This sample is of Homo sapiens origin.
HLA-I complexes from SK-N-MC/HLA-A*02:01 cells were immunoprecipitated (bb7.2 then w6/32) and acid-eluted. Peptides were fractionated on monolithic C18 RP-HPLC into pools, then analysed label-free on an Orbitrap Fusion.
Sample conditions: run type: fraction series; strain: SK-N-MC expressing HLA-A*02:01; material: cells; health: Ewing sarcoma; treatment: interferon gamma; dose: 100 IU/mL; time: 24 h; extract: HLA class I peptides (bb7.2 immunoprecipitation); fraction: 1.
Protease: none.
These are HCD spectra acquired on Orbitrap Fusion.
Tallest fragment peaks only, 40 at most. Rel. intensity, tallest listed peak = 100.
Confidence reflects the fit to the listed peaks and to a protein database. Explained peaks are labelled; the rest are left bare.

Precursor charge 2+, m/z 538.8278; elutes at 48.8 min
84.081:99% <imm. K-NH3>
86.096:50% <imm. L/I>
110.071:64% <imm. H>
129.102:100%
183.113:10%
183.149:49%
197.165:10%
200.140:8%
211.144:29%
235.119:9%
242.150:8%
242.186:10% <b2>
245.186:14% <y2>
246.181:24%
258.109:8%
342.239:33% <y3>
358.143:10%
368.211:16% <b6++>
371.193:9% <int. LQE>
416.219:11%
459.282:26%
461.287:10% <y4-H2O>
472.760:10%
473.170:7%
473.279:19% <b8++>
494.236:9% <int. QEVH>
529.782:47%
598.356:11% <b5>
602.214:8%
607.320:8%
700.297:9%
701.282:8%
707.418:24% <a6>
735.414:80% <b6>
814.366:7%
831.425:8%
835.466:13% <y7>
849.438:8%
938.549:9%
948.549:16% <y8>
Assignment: KLQEVHPLL
Certainty: 99%
Other contenders: nothing close
Precursor error: +1.9 ppm
Share of listed intensity explained: 52%
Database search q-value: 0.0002
Protein: MAU2 chromatid cohesion factor homolog (MAU2, Q9Y6X3)
Precursor neutral mass: 1075.641 Da
Stretches of unproven order: Q3-V5